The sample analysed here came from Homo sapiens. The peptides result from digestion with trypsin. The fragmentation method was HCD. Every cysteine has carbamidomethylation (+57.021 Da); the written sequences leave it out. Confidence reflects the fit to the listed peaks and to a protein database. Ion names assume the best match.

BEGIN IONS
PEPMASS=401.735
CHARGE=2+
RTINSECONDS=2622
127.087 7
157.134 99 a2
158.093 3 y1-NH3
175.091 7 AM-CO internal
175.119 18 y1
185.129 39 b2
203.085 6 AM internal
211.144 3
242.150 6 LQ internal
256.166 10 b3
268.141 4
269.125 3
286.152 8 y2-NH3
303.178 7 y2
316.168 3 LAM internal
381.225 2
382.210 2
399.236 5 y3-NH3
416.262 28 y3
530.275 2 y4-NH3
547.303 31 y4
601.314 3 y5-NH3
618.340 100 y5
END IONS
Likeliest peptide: ALAMLQR (prob. 0.99)
Molecular formula: C34H63N11O9S | Share of listed intensity explained: 95% | Backbone bonds with an ion: 5 of 6 | Precursor neutral mass: 801.455 Da